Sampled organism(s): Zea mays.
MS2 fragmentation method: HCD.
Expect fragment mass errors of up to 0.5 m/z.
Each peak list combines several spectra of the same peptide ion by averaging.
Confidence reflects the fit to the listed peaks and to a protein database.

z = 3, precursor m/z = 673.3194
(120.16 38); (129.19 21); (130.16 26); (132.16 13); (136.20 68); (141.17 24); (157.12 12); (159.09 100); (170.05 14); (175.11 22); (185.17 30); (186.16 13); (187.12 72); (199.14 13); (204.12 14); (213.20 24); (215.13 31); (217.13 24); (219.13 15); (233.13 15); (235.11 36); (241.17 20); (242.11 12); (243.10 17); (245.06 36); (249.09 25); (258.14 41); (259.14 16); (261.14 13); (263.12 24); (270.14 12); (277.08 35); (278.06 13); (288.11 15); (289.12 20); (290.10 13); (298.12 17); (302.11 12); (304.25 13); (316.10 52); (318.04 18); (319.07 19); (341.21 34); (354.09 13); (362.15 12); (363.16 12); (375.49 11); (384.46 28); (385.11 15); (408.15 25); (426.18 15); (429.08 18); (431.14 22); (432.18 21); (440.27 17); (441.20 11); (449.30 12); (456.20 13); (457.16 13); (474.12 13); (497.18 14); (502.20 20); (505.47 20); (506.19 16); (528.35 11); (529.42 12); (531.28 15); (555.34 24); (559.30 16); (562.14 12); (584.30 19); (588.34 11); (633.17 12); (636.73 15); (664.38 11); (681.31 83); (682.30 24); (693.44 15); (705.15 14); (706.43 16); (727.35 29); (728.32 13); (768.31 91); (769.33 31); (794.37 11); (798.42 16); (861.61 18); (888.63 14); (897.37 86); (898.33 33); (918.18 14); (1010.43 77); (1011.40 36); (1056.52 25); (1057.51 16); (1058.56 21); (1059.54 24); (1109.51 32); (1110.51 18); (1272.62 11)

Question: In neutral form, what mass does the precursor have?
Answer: Taking the proton mass 1.00728 off the m/z and then multiplying by 3 gives 2016.936 Da.

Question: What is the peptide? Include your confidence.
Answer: ADEWMLYVIESPSAHGGR 99%

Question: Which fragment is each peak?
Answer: {"W immonium": 159.09, "y8+": 768.31, "y9+": 897.37, "y7+": 681.31, "y10+": 1010.43, "b2+": 187.12, "Y immonium": 136.20, "b3+": 316.10, "y10+ 13C": 1011.40, "y7++": 341.21, "y9+ 13C": 898.33, "y11+": 1109.51, "y8+ 13C": 769.33, "y4-H2O+": 408.15, "y7+ 13C": 682.30, "y11++": 555.34, "y1+": 175.11, "y3+": 289.12, "b4+": 502.20, "y6+": 584.30, "y11+ 13C": 1110.51, "y10++ or y14+++": 506.19, "y13++": 693.44, "y4+": 426.18, "y12++": 636.73, "a3+": 288.11, "y5+": 497.18, "a4+": 474.12, "y1-H2O+": 157.12, "b5+": 633.17, "y9++": 449.30, "y12+": 1272.62}

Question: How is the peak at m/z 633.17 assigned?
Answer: Identity of m/z 633.17: b5+ - the first 5 residues (ADEWM), charge 1+.

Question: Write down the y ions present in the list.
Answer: y1, y3, y4, y5, y6, y7, y8, y9, y10, y11, y12 and y13.

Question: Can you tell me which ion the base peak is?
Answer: m/z 159.09 is identified as W immonium, representing the immonium ion of tryptophan.